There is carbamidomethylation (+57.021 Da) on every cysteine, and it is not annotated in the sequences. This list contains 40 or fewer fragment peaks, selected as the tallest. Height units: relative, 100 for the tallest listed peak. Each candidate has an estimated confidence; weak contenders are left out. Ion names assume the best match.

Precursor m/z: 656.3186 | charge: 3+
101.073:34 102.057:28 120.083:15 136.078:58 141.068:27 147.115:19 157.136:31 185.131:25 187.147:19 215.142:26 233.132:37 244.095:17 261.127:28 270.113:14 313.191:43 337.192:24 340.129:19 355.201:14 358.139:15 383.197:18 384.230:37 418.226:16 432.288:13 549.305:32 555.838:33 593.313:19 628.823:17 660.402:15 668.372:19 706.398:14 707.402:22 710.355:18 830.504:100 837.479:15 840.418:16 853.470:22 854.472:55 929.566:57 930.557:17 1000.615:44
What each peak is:
101.073  Imm-Q
102.057  Imm-E
136.078  Imm-Y
141.068  b2-18
270.113  b3-18
418.226  y3
628.823  y10^2
668.372  y5
710.355  y11^2
840.418  y13^2
First choice: GTEPYYMQDTIHLGWR, probability 90%
Mods: none; Calculated monoisotopic mass: 1965.9043 Da; Bonds covered: 5 of 15; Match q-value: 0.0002; Protein match: Protein DltD (dltD, A0A291KH91); Residues: 361-376; Order taken from the database: G1-E3, P4-Y5, M7-I11, H12-L13, G14-R16
Likely interfering peptide: ALQAVGLEVTAIK/2 at m/z 656.90, with y1 147.115, b2 185.131, b3 313.191, b4 384.230, y4 432.288, y6 660.402, y8 830.504, y10 1000.615

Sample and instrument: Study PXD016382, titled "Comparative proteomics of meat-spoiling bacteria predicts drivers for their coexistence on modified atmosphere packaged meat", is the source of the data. Recorded for this sample: material: bacterial cells; medium: meat simulation medium; time: exponential growth phase. The protein sample was treated with trypsin for digestion. Instrument: Q Exactive HF-X (fragmentation by HCD).